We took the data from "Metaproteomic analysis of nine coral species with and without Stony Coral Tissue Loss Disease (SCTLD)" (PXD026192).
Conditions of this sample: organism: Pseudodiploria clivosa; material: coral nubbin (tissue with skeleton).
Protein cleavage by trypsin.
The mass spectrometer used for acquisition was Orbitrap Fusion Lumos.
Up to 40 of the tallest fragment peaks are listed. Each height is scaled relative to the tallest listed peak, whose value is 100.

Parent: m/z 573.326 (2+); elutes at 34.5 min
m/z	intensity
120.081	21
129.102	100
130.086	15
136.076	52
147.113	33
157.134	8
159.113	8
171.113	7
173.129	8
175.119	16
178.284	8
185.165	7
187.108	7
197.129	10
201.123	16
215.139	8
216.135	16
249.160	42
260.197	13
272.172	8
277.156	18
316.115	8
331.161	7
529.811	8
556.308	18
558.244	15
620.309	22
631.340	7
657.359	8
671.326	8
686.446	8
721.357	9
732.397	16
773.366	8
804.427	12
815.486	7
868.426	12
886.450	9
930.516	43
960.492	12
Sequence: SKDEALEIIK
Conf.: high
Other contenders: none
Modifications: none
Formula: C50H88N12O18
Matched intensity: 42%
Bonds covered: 7 of 9
Residues the ladder does not order: A5-E7
What each peak is: 129.10 = y1-H2O; 130.09 = y1-NH3; 147.11 = y1; 216.14 = b2; 260.20 = y2; 316.12 = internal DEA; 331.16 = b3; 529.81 = y9^2; 686.45 = y6; 773.37 = b7; 815.49 = y7; 886.45 = b8; 930.52 = y8